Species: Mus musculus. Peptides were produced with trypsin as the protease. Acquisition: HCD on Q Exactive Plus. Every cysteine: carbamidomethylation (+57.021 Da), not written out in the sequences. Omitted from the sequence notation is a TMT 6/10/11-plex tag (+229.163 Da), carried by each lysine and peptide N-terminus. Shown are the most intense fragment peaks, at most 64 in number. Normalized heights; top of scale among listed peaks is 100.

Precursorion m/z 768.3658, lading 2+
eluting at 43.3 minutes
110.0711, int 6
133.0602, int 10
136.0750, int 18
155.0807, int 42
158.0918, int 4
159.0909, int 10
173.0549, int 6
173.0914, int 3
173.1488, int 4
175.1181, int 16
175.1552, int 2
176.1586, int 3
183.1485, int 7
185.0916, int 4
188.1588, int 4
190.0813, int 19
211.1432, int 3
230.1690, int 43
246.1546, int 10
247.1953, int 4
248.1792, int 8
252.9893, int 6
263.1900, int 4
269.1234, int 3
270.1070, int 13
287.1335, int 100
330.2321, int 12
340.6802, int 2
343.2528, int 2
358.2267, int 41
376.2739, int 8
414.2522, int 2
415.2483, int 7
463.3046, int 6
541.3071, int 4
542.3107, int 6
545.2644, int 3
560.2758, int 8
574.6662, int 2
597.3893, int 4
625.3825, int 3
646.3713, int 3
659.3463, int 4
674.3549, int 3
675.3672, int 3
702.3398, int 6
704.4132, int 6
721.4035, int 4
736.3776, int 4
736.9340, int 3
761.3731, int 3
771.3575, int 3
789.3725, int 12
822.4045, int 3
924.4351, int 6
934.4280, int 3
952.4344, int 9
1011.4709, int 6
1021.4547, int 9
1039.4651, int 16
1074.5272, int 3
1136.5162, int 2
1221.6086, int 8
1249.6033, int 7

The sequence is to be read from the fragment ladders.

The precursor ion at m/z 768.3658 carries charge 2+, so its neutral mass is 1534.717 Da.

y series read C-terminus first; origin at water plus a proton (19.018):
y1 133.0602: +114.0424 = N
y2 190.0813: +57.0211 = G
y3 287.1335: +97.0522 = P
From the last y ion to the intact peptide (MH+): 1248.59 = unidentified residues

In the b series, reading runs from the N-terminus and begins at a proton (1.007):
b1 358.2267: +357.2194 = Q with the terminal +229.16
b3 542.3107: +184.0840 = a mass that would fit P + S
b4 702.3398: +160.0291 = C(+57.02)
b5 789.3725: +87.0327 = S
b6 952.4344: +163.0619 = Y
b7 1039.4651: +87.0307 = S
b8 1136.5162: +97.0511 = P
b9 1249.6033: +113.0871 = L/I
Subtract the last b ion from the whole peptide (MH+, less water): 268.11 = a mass that would fit H + M

What the steps support is Q(184.0840 Da)CSYSPLPGN; they leave the rest open. L is written for L/I.

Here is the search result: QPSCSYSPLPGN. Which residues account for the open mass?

Gap 184.0840 -> PS (184.085)
Total: 1534.729 Da calculated, 1534.717 Da from the precursor.

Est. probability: 0.99
Assigned peaks:
133.0602  y(1)
190.0813  y(2)
287.1335  y(3)
358.2267  b(1)
542.3107  b(3)
702.3398  b(4)
789.3725  b(5)
952.4344  b(6)
1039.4651  b(7)
1136.5162  b(8)
1249.6033  b(9)
173.0549  y(2)-NH3
269.1234  y(3)-H2O
270.1070  y(3)-NH3
771.3575  b(5)-H2O
934.4280  b(6)-H2O
1021.4547  b(7)-H2O
330.2321  a(1)
761.3731  a(5)
924.4351  a(6)
1011.4709  a(7)
1221.6086  a(9)
155.0807  PG internal
183.1485  PL-CO internal
185.0916  PS internal
211.1432  PL internal
136.0750  Imm-Y
230.1690  tag ion